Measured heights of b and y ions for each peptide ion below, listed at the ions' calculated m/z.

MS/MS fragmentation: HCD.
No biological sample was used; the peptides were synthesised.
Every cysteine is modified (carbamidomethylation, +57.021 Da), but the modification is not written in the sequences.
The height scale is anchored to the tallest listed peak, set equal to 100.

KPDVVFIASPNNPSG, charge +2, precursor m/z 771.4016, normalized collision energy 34
Mz:163.071, height:6, assignment:y2
Mz:226.155, height:6, assignment:b2
Mz:260.124, height:100, assignment:y3
Mz:341.182, height:4, assignment:b3
Mz:374.167, height:9, assignment:y4
Mz:440.250, height:12, assignment:b4
Mz:539.319, height:19, assignment:b5
Mz:585.263, height:15, assignment:y6
Mz:641.843, height:2, assignment:b12^2
Mz:672.295, height:6, assignment:y7
Mz:686.387, height:22, assignment:b6
Mz:743.332, height:2, assignment:y8
Mz:799.471, height:29, assignment:b7
Mz:870.508, height:21, assignment:b8
Mz:957.540, height:29, assignment:b9
Mz:1054.593, height:1, assignment:b10
Mz:1168.636, height:6, assignment:b11
Mz:1282.679, height:10, assignment:b12

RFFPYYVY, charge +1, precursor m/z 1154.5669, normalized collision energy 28
Mz:304.177, height:11, assignment:b2
Mz:451.245, height:38, assignment:b3
Mz:548.298, height:5, assignment:b4
Mz:704.329, height:34, assignment:y5
Mz:711.361, height:17, assignment:b5
Mz:851.397, height:12, assignment:y6
Mz:874.425, height:26, assignment:b6
Mz:973.493, height:100, assignment:b7
Mz:998.466, height:6, assignment:y7

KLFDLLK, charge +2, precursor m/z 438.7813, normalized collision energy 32
Mz:147.113, height:78, assignment:y1
Mz:242.186, height:18, assignment:b2
Mz:260.197, height:40, assignment:y2
Mz:373.281, height:31, assignment:y3
Mz:389.255, height:5, assignment:b3
Mz:488.308, height:16, assignment:y4
Mz:504.282, height:27, assignment:b4
Mz:617.366, height:27, assignment:b5
Mz:635.376, height:100, assignment:y5
Mz:730.450, height:9, assignment:b6
Mz:748.460, height:96, assignment:y6

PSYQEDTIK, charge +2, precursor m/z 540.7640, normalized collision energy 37
Mz:147.113, height:51, assignment:y1
Mz:185.092, height:60, assignment:b2
Mz:260.197, height:20, assignment:y2
Mz:348.155, height:10, assignment:b3
Mz:361.245, height:39, assignment:y3
Mz:476.214, height:11, assignment:b4
Mz:476.271, height:27, assignment:y4
Mz:605.314, height:32, assignment:y5
Mz:720.284, height:15, assignment:b6
Mz:733.373, height:30, assignment:y6
Mz:821.331, height:4, assignment:b7
Mz:896.436, height:52, assignment:y7
Mz:983.468, height:100, assignment:y8

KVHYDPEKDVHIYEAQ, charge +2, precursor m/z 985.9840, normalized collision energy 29
Mz:147.076, height:26, assignment:y1
Mz:218.114, height:30, assignment:y2
Mz:365.230, height:30, assignment:b3
Mz:510.219, height:26, assignment:y4
Mz:528.293, height:17, assignment:b4
Mz:623.304, height:9, assignment:y5
Mz:643.320, height:91, assignment:b5
Mz:674.836, height:57, assignment:b11^2
Mz:731.378, height:65, assignment:b12^2
Mz:760.362, height:22, assignment:y6
Mz:812.910, height:39, assignment:b13^2
Mz:859.431, height:17, assignment:y7
Mz:869.415, height:13, assignment:b7
Mz:872.402, height:48, assignment:y14^2
Mz:877.431, height:100, assignment:b14^2
Mz:912.949, height:87, assignment:b15^2
Mz:921.936, height:13, assignment:y15^2
Mz:974.458, height:9, assignment:y8
Mz:1112.537, height:22, assignment:b9
Mz:1211.605, height:13, assignment:b10
Mz:1328.648, height:35, assignment:y11
Mz:1348.664, height:17, assignment:b11
Mz:1443.675, height:13, assignment:y12
Mz:1461.749, height:9, assignment:b12

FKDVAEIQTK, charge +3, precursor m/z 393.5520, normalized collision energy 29
Mz:147.113, height:26, assignment:y1
Mz:245.155, height:20, assignment:y4^2
Mz:248.160, height:81, assignment:y2
Mz:276.171, height:19, assignment:b2
Mz:281.155, height:3, assignment:b5^2
Mz:376.219, height:46, assignment:y3
Mz:391.198, height:36, assignment:b3
Mz:489.303, height:100, assignment:y4
Mz:490.266, height:41, assignment:b4
Mz:516.290, height:15, assignment:y9^2
Mz:561.303, height:27, assignment:b5
Mz:618.346, height:88, assignment:y5
Mz:689.383, height:14, assignment:y6
Mz:690.346, height:34, assignment:b6
Mz:803.430, height:2, assignment:b7
Mz:903.478, height:2, assignment:y8